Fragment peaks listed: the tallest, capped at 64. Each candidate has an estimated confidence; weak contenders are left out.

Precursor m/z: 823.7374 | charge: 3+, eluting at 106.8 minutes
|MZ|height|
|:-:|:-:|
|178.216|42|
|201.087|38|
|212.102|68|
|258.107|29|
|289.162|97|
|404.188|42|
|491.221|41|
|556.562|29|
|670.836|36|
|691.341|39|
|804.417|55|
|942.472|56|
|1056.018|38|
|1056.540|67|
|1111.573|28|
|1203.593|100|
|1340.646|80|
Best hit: GTAEGAVDAMLLHGQDVITVSN(+0.98)GGR
Probability correct: 90%
Modified residues: deamidation on N22
Chemical formula: C102H169N31O38S
Monoisotopic mass: 2468.1966 Da
Matched intensity: 81%
Bond coverage: 9 of 24
Taxon: Homo sapiens
Order taken from the database: G1-E4, G5-V7, D8-L12, G14-V17, T19-V20, G23-R25
Peaks accounted for: y3 at 289.16, y4 at 404.19, y5 at 491.22, y7 at 691.34, y8 at 804.42, y12 at 1203.59, y13 at 1340.65, y13++ at 670.84, y18++ at 942.47, y21++ at 1056.02, b3-H2O at 212.10, internal AE at 201.09, internal AEG at 258.11

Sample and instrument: Species sampled: Homo sapiens. The enzyme used for digestion was trypsin. Which instrument? Orbitrap Fusion Lumos.